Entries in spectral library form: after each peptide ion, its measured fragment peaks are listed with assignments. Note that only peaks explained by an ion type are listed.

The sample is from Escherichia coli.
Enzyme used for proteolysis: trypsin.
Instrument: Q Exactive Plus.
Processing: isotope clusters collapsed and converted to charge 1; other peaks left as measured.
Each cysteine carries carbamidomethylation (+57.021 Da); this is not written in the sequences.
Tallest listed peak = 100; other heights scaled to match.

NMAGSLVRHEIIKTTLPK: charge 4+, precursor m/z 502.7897
104.053 6 M immonium
129.102 18 y1-H2O
147.113 5 y1
218.096 16 a2
226.154 6 y2-H2O
229.064 6 b2-NH3
244.165 21 y2
246.091 8 b2
559.346 7 y5
687.440 6 y6
1634.994 3 y14
1692.018 67 y15
1745.040 9 y16-H2O
1763.053 100 y16
1894.085 8 y17
Confidence: 0.99

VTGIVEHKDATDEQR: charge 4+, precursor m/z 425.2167
110.072 8 H immonium
143.118 34 internal GI-CO
159.077 11 internal TG
171.113 7 internal GI
173.128 17 a2
175.119 8 y1
185.165 9 internal IV-CO
201.123 12 b2
213.160 6 internal IV
249.098 2 internal EH-H2O
254.150 2 internal TGI-H2O
266.162 2 internal HK
267.108 3 internal EH
272.160 8 internal TGI
286.150 1 y2-NH3
303.178 14 y2
366.177 6 internal VEH
414.213 2 y3-H2O
432.221 13 y3
480.909 6 y12^3+
547.248 12 y4
648.294 6 y5
719.338 10 y6
834.356 21 y7
962.458 8 y8
1099.514 43 y9
1210.544 13 y10-H2O
1228.555 23 y10
1309.619 5 y11-H2O
1327.623 100 y11
1440.710 18 y12
1497.725 47 y13
1580.766 9 y14-H2O
1598.777 31 y14
Confidence: 0.99

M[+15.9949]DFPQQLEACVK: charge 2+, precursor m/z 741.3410
129.102 14 y1-H2O
147.113 6 y1
263.070 55 b2
346.140 12 b3-CH4SO
410.137 64 b3
477.247 13 y4
536.775 17 y9^2+
606.285 10 y5
610.307 11 y10^2+
719.365 12 y6
847.440 11 y7
975.482 6 y8
1072.549 100 y9
Confidence: 0.99